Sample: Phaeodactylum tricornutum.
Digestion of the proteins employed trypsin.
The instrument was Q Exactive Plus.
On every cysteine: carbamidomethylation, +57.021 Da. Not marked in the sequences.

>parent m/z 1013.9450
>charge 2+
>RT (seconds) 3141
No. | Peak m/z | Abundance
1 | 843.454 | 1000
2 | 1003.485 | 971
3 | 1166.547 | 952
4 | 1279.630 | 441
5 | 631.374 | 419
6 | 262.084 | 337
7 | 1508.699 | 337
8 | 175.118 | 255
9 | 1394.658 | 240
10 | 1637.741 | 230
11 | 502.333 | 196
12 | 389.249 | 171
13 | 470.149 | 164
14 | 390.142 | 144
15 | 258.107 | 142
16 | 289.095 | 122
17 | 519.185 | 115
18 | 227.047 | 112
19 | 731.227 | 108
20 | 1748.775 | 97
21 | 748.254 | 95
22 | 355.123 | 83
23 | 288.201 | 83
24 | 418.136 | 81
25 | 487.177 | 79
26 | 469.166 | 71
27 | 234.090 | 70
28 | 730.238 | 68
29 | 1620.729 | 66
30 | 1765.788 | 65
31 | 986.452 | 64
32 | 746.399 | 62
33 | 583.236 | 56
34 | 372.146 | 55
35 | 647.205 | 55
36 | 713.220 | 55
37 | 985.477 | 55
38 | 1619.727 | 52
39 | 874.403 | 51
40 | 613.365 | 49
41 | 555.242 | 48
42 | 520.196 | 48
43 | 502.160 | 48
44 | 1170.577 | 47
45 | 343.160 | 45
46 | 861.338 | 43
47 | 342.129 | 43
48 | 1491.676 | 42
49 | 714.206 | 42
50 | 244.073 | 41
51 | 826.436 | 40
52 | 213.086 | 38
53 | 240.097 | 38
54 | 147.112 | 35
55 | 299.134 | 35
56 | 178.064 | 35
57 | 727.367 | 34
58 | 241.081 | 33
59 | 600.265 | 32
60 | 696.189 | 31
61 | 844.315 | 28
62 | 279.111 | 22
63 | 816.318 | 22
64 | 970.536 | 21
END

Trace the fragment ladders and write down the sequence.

The precursor appears at m/z 1013.9450 with charge 2+; its neutral mass is 2025.875 Da.

The y series goes from the C-terminus, and its starting value is water plus a proton (19.018):
y1 175.118: +156.100 = R
y2 288.201: +113.083 = L/I
y3 389.249: +101.048 = T
y4 502.333: +113.084 = L/I
y5 631.374: +129.041 = E
y6 746.399: +115.025 = D
y7 843.454: +97.055 = P
y8 1003.485: +160.031 = C(+57.02)
y9 1166.547: +163.062 = Y
y10 1279.630: +113.083 = L/I
y11 1394.658: +115.028 = D
y12 1508.699: +114.041 = N
y13 1637.741: +129.042 = E
y14 1765.788: +128.047 = Q
Step from the final y ion to the whole peptide (MH+): 261.09 = a gap (could be C(+57.02) + T, or F + N, or M(+15.99) + N, in either order)

The b ions, taken from the N-terminus, build up from a proton (1.007):
b2 262.084: +261.077 = a gap (could be C(+57.02) + T, or M(+15.99) + N, in either order)
b3 390.142: +128.058 = Q
b4 519.185: +129.043 = E
b6 748.254: +229.069 = a gap (could be D + N, in either order)
b7 861.338: +113.084 = L/I

Together the steps give {261.077}QENDLYCPDELTLR, with each open stretch written as its mass. L stands for leucine or isoleucine, which have the same mass.

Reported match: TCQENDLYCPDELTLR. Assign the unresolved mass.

TC(+57.02) accounts for the 261.077 gap (calc. 261.078).
Calculated mass 2025.877 Da; observed 2025.875 Da.

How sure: very strong, 99%
What each peak is: 175.118 is y1; 288.201 is y2; 389.249 is y3; 502.333 is y4; 631.374 is y5; 746.399 is y6; 843.454 is y7; 1003.485 is y8; 1166.547 is y9; 1279.630 is y10; 1394.658 is y11; 1508.699 is y12; 1637.741 is y13; 1765.788 is y14; 262.084 is b2; 390.142 is b3; 519.185 is b4; 748.254 is b6; 861.338 is b7; 613.365 is y5-H2O; 985.477 is y8-H2O; 986.452 is y8-NH3; 1491.676 is y12-NH3; 1619.727 is y13-H2O; 1620.729 is y13-NH3; 1748.775 is y14-NH3; 874.403 is y14-H2O 2+; 244.073 is b2-H2O; 502.160 is b4-NH3; 730.238 is b6-H2O; 731.227 is b6-NH3; 844.315 is b7-NH3; 234.090 is a2; 213.086 is internal PD; 240.097 is internal QE-H2O; 258.107 is internal QE; 289.095 is internal CQ; 342.129 is internal PDE; 343.160 is internal NDL; 418.136 is internal CQE; 487.177 is internal QEND